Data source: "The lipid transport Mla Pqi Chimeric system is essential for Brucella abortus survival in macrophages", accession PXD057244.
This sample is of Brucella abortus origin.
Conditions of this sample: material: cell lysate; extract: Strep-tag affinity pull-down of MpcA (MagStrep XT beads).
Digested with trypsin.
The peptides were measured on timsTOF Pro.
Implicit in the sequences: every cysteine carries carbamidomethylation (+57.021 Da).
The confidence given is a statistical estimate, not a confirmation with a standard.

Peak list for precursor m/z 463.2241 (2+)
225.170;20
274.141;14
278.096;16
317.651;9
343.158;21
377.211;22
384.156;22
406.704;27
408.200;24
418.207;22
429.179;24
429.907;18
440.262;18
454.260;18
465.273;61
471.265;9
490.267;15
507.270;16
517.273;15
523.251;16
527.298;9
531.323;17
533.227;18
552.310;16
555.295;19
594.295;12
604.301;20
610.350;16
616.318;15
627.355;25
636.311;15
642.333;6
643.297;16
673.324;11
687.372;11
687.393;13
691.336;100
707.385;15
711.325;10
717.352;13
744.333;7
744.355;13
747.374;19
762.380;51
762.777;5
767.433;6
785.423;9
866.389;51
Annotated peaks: 274.14: int SSV, 418.21: y3, 517.27: y4, 604.30: y5, 673.32: y6-H2O, 691.34: y6, 744.36: y7-H2O, 762.38: y7
First choice: YASSVNER (0.99)
Matched intensity: 26%
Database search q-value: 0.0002
From protein: DUF2195 domain-containing protein (BruAb2_0158, Q579T2)
Protein positions: 86-93
Residues whose order the peaks leave open: N6-R8